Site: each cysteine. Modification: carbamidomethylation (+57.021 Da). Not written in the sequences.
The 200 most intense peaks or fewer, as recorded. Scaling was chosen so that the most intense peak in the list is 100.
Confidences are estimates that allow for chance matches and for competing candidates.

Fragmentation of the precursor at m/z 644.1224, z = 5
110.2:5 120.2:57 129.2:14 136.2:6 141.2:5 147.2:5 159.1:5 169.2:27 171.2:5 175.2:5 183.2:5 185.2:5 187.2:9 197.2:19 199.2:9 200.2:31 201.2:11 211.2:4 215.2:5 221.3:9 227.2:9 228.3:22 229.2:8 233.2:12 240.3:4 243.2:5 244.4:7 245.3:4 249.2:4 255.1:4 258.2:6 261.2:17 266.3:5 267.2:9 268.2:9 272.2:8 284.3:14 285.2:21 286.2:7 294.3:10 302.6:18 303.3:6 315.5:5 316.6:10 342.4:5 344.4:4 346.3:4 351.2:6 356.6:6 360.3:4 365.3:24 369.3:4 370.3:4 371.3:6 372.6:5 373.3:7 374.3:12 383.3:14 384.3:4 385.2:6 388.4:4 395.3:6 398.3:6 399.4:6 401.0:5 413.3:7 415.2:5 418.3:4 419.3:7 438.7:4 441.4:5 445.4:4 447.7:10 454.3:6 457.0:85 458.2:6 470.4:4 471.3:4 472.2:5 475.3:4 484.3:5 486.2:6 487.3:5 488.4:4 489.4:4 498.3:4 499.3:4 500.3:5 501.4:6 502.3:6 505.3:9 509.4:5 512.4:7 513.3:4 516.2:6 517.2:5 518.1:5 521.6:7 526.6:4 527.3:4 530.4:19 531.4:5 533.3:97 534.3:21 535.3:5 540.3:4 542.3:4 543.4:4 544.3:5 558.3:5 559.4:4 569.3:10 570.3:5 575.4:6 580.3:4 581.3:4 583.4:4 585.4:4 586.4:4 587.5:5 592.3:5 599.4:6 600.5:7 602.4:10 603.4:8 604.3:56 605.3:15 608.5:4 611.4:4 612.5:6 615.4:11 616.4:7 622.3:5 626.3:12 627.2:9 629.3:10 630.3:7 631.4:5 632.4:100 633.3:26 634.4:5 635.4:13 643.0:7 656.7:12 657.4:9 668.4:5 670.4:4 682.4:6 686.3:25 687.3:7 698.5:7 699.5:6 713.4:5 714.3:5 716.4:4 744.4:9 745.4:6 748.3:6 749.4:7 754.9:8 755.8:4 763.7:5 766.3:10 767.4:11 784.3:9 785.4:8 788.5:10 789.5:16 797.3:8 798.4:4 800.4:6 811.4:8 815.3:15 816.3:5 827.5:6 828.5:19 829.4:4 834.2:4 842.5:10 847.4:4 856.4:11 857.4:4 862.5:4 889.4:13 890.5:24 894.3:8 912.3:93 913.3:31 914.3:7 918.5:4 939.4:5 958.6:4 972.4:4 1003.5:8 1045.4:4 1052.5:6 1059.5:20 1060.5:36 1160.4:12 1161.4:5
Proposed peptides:
- DRFNVPVADADLEKLPYITFPEGSEEHK (0.99)
Modified residues: none; Formula: C145H218N36O47; Error: -0.6 ppm; Backbone bonds with an ion: 18 of 27; Measured neutral mass: 3215.576 Da; Order not shown by the fragments: D1-R2, A8-L12, E13-L15, P16-I18
Fragment assignments: 110.2 [imm(H)] | 120.2 [imm(F)] | 147.2 [y1] | 267.2 [y2-17 or b4^2] | 272.2 [b2] | 284.3 [y2] | 316.6 [b5^2] | 365.3 [b6^2] | 413.3 [y3] | 419.3 [b3] | 457.0 [y8^2] | 505.3 [a4] | 530.4 [y9^2] | 533.3 [b4] | 534.3 [b4 isotope] | 542.3 [y4] | 604.3 [a5] | 629.3 [y5] | 632.4 [b5] | 633.3 [b5 isotope] | 657.4 [b12^2] | 686.3 [y6] | 687.3 [y6 isotope] | 767.4 [y13^2 or y20-18^3] | 815.3 [y7] | 816.3 [y7 isotope] | 828.5 [b7] | 829.4 [b7 isotope] | 842.5 [b15^2] | 912.3 [y8] | 913.3 [y8 isotope] | 1059.5 [y9] | 1160.4 [y10] | 1161.4 [y10 isotope]

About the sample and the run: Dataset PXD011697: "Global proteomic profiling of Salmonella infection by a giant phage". Organism: Salmonella phage SPN3US. The sample: material: cells; medium: M9CA medium with glucose. The protein sample was treated with trypsin for digestion. Instrument of acquisition: Orbitrap Fusion Lumos. The fragment scans are low resolution (about ±0.5 m/z).